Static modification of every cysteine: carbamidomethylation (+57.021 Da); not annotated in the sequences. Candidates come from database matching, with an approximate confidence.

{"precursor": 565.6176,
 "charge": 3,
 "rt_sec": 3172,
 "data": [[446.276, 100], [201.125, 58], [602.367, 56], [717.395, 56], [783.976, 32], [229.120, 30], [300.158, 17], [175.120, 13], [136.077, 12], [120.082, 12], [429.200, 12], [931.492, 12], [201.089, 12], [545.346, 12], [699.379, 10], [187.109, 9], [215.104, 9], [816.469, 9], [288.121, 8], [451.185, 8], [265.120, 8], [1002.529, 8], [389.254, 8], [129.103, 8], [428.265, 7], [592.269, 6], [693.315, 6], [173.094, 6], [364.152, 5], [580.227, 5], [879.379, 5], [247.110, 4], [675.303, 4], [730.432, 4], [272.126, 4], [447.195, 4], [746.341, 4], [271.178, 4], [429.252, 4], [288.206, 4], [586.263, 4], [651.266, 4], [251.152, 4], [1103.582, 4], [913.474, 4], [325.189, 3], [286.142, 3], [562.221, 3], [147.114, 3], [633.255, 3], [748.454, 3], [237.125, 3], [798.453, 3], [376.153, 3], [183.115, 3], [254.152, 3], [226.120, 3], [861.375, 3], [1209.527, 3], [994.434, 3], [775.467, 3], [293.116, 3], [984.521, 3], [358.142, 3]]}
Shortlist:
#1 DLAEYTADVDGVGTLR | almost certain
Monoisotopic mass: 1693.8159 Da; Intensity explained: 83%; Bond coverage: 14 of 15; Species: Homo sapiens; Observed mass: 1693.831 Da; Order not shown by the fragments: D1-L2
Peak labels:
136.077: imm(Y)
173.094: internal-TA
175.120: y1
187.109: internal-DV-CO
201.089: internal-AE
201.125: a2
215.104: internal-DV
229.120: b2
237.125: internal-YT-CO
247.110: internal-YT-H2O
265.120: internal-YT
271.178: y2-NH3
272.126: internal-VDG
286.142: internal-ADV
288.121: internal-TAD
288.206: y2
293.116: internal-EY
300.158: b3
364.152: internal-AEY
389.254: y3
428.265: y4-H2O
429.200: b4
429.252: y4-NH3
446.276: y4
451.185: internal-YTAD
545.346: y5
592.269: b5
602.367: y6
675.303: b6-H2O
693.315: b6
699.379: y7-H2O
717.395: y7
746.341: b7-H2O
798.453: y8-H2O
816.469: y8
861.375: b8-H2O
879.379: b8
913.474: y9-H2O
931.492: y9
984.521: y10-H2O
1002.529: y10
1103.582: y11

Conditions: Organism: Homo sapiens. Fragmentation technique: HCD.